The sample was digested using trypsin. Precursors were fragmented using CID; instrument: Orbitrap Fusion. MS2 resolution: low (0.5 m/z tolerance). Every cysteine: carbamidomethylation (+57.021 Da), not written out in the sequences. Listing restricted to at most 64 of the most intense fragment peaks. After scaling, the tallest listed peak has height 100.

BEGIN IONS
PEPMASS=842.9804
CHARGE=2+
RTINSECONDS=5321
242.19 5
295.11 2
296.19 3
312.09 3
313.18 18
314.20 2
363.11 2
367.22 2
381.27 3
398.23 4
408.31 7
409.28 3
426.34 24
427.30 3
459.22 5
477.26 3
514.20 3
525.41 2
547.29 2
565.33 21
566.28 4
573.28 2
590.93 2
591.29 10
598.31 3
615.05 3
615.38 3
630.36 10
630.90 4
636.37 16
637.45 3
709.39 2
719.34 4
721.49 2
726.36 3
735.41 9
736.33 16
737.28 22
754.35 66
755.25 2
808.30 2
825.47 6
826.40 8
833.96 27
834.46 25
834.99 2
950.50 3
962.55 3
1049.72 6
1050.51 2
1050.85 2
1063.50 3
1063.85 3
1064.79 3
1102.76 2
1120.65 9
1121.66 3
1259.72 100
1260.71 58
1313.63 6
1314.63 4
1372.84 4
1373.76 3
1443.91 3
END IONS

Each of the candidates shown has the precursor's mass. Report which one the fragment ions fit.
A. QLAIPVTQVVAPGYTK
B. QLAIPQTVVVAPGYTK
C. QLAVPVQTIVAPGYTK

Answer: A
Series b and y, matched ions: 16 for A, 14 for B and 12 for C.

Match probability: 99%
Peak annotations: 242.19 -> b2, 295.11 -> b3-H2O, 296.19 -> b3-NH3, 313.18 -> b3, 398.23 -> a4, 408.31 -> b4-H2O, 426.34 -> b4, 427.30 -> b4 iso1, 547.29 -> y5-H2O, 565.33 -> y5, 566.28 -> y5 iso1, 630.36 -> y12 2+, 636.37 -> y6, 637.45 -> y6 iso1, 735.41 -> y7, 833.96 -> parent-H2O 2+, 950.50 -> b9, 962.55 -> y9, 1049.72 -> b10, 1063.50 -> y10, 1102.76 -> b11-H2O, 1120.65 -> b11, 1121.66 -> b11 iso1, 1259.72 -> y12, 1260.71 -> y12 iso1, 1372.84 -> y13, 1373.76 -> y13 iso1, 1443.91 -> y14